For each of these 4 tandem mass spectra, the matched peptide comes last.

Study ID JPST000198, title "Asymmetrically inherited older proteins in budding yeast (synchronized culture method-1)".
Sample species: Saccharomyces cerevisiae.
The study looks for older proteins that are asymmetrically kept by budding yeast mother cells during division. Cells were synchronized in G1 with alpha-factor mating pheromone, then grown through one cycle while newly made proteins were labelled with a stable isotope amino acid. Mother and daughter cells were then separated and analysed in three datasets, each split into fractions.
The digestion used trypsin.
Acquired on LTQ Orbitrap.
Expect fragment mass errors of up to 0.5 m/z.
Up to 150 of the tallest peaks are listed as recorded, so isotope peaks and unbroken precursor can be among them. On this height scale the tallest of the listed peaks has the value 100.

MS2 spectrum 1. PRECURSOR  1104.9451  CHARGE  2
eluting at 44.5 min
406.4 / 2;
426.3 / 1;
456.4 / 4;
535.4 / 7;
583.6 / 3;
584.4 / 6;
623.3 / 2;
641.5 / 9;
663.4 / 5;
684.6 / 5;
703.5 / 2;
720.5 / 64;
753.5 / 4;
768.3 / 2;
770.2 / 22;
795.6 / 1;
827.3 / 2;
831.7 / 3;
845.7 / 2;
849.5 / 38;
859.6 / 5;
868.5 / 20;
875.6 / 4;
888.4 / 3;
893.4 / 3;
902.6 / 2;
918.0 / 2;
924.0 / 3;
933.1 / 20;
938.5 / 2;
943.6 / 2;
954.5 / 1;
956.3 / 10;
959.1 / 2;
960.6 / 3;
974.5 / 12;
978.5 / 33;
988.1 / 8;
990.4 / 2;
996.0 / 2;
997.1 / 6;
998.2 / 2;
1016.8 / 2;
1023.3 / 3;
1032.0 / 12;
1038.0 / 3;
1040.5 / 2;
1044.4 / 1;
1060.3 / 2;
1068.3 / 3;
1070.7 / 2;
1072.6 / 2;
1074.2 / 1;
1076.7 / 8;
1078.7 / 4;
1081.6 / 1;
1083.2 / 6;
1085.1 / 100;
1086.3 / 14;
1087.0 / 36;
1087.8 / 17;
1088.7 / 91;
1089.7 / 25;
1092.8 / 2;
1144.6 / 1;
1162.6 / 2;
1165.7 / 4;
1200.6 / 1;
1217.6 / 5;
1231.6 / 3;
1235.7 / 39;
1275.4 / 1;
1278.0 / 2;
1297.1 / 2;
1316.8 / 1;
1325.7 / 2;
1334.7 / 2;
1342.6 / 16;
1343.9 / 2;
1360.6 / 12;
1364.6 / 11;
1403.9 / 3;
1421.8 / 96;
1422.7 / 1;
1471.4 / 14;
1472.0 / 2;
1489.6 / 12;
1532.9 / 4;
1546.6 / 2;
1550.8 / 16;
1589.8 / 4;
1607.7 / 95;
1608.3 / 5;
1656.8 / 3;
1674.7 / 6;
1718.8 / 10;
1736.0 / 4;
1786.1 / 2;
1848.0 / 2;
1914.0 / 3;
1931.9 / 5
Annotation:
456.4: b4-H2O
535.4: y4
584.4: b5-H2O
641.5: b6-H2O
663.4: y5
703.5: y6-NH3
720.5: y6
849.5: y7
859.6: y15-H2O++
868.5: y15++
924.0: y16-H2O++
933.1: y16++
956.3: b9-H2O
960.6: y8-H2O
974.5: b9
978.5: y8
988.1: y17-H2O++
997.1: y17++
1217.6: y10-H2O
1231.6: b11
1235.7: y10
1342.6: b12-H2O
1360.6: b12
1364.6: y11
1421.8: y12
1422.7: y12 isotope
1489.6: b13
1532.9: y13-H2O
1546.6: b14
1550.8: y13
1589.8: y14-H2O
1607.7: y14
1656.8: b15-H2O
1674.7: b15
1718.8: y15-NH3
1736.0: y15
1848.0: y16-NH3
1931.9: b17
Best candidate: ESQEQGEGEEQEEGQEQMK (very strong)

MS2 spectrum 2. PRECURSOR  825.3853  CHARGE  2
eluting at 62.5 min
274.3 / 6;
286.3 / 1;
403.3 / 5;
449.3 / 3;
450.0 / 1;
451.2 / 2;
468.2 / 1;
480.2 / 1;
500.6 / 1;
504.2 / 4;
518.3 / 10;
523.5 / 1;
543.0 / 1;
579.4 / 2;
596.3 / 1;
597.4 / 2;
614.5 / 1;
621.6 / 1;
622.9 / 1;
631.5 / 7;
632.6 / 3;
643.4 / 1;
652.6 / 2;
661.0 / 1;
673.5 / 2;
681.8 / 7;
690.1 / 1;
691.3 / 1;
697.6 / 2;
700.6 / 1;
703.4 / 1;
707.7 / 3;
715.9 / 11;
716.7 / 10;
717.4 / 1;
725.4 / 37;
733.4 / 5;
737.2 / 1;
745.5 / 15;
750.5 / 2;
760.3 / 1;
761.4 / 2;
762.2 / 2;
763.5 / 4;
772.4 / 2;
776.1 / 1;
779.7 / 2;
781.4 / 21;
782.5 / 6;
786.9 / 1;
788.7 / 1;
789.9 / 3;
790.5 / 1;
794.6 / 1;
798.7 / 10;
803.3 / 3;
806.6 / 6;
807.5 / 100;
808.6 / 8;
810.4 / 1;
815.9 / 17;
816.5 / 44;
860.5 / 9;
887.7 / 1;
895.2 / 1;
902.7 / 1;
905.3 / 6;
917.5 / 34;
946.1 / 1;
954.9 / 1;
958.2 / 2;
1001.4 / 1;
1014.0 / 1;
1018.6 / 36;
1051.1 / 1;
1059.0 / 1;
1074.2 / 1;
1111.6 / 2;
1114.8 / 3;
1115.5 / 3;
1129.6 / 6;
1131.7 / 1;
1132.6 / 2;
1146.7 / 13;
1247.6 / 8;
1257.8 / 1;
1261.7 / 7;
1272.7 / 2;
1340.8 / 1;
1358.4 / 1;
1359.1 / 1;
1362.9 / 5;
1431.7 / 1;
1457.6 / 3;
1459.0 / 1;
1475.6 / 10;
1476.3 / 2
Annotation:
274.3: y2
403.3: y3
504.2: b5
518.3: y4
681.8: y12++
725.4: y13++
733.4: b7
745.5: y6
816.5: p-H2O++
860.5: y7
905.3: b9
917.5: y8
1018.6: y9
1115.5: b11-NH3
1129.6: y10-NH3
1132.6: b11
1146.7: y10
1247.6: b12
1261.7: y11
1457.6: b14-H2O
1475.6: b14
Best candidate: SLSTDQTGDNLDEVR (very strong)

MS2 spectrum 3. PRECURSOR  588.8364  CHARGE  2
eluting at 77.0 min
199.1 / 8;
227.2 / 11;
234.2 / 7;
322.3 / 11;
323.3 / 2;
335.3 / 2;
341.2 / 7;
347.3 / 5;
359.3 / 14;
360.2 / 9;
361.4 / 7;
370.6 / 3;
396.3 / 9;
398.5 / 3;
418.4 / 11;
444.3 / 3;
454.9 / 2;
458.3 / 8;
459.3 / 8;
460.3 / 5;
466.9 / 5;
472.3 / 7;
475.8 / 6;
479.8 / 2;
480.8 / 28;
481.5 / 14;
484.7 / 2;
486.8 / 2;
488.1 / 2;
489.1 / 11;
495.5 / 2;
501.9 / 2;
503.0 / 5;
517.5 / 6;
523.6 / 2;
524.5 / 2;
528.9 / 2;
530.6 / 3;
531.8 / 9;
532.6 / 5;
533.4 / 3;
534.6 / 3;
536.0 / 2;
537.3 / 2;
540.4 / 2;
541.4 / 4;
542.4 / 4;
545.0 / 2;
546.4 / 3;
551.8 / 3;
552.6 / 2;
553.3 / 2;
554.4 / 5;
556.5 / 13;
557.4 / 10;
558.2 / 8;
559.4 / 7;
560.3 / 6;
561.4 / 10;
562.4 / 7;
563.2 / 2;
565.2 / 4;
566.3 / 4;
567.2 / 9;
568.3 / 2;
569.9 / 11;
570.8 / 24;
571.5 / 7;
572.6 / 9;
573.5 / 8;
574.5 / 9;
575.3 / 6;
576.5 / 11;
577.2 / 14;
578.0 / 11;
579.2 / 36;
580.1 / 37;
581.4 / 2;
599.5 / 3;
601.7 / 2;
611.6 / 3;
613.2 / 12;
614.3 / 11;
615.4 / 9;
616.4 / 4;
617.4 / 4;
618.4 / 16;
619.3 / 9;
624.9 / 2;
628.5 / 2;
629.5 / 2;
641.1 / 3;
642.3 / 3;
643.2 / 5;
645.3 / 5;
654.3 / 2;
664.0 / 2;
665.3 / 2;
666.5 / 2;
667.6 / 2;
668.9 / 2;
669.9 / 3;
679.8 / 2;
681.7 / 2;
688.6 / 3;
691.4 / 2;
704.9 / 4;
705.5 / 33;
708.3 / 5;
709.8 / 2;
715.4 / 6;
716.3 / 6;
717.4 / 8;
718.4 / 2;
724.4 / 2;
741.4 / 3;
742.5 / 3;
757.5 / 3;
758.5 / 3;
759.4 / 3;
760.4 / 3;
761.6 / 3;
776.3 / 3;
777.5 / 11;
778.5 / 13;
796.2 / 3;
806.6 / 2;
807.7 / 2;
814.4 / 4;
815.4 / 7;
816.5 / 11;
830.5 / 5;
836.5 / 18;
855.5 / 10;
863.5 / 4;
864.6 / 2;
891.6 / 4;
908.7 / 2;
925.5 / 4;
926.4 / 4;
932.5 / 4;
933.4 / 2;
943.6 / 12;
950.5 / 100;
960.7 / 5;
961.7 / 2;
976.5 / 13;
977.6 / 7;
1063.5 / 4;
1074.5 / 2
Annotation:
227.2: b2
234.2: y2
341.2: b3
347.3: y3
418.4: y4
444.3: a4
472.3: b4
580.1: p-H2O++
618.4: y6
705.5: y7
741.4: b7-H2O
742.5: b7-NH3
830.5: b8
836.5: y8
932.5: y9-H2O
933.4: y9-H2O isotope
943.6: b9
950.5: y9
Best candidate: ILNMSTVALSK (very strong)

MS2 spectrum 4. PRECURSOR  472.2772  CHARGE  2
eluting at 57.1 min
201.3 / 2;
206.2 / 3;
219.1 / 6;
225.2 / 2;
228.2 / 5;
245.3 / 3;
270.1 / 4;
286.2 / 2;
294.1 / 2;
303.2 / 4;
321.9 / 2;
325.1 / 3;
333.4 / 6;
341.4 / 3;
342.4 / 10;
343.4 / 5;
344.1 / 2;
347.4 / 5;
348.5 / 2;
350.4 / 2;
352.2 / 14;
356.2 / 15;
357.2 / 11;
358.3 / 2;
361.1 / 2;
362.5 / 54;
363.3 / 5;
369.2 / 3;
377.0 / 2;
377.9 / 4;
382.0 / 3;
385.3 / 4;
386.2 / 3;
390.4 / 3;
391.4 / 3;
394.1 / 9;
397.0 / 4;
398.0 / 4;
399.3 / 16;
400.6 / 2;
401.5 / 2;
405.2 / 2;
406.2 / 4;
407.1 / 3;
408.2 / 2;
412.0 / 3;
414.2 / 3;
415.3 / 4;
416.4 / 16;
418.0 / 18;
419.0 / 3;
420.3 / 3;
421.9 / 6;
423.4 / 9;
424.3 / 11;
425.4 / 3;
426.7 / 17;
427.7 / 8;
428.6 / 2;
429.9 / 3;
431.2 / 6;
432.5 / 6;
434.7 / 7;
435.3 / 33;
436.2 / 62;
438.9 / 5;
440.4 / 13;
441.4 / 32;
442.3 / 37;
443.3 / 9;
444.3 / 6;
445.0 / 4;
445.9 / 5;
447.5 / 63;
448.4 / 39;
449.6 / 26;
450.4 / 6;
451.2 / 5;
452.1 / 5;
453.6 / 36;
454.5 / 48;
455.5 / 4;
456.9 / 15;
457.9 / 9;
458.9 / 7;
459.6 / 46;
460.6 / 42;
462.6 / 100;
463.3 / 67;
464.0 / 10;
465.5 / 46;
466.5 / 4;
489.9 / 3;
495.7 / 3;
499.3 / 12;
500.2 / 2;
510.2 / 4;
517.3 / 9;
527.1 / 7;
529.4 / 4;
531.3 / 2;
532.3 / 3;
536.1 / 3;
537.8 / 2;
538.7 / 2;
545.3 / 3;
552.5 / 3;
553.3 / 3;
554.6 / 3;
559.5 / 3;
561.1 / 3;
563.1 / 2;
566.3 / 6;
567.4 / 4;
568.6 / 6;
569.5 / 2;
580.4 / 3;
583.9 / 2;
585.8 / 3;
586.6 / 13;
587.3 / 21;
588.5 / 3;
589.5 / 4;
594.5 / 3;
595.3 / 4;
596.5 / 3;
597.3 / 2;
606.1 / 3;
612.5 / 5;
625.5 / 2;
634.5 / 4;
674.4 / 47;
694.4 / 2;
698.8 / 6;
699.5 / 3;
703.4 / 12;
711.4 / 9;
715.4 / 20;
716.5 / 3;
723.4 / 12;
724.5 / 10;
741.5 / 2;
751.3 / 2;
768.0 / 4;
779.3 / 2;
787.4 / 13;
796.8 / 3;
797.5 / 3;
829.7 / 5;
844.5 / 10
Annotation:
436.2: b5-H2O
454.5: b5
455.5: b5 isotope
463.3: p-H2O++
587.3: y5
588.5: y5 isotope
674.4: y6
787.4: y7
797.5: b8
844.5: y8
Best candidate: VGISPETIK (strong)